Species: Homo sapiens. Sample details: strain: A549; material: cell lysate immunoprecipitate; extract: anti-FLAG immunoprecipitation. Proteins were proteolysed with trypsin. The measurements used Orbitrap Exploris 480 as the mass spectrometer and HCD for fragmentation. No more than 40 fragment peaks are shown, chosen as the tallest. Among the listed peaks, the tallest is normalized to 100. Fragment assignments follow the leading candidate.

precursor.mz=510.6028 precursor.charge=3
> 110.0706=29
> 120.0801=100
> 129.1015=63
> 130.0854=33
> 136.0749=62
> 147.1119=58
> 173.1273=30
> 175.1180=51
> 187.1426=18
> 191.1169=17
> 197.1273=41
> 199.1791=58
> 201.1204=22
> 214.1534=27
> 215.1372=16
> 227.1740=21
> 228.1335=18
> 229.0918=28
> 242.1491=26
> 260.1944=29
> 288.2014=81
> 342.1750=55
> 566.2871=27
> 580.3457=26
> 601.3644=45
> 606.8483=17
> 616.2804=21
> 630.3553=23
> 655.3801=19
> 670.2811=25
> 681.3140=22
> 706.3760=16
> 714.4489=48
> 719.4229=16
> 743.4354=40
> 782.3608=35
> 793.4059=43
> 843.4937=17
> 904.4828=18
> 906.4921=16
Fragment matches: y1-H2O (129.1015); y1-NH3 (130.0854); y1 (147.1119); y3(2+) (187.1426); a2 (214.1534); b2 (242.1491); y2 (260.1944); int INN (342.1750); y5 (601.3644); b5 (616.2804); b6-NH3 (670.2811); y6 (714.4489); y7 (843.4937)
Candidate: QIMENAEINNIIK - 0.99
Theoretical neutral mass: 1528.7919 Da
Explained intensity: 34%
Backbone bonds with an ion: 8 of 12
Observed mass: 1528.787 Da
Stretches of unproven order: Q1-I2, M3-N5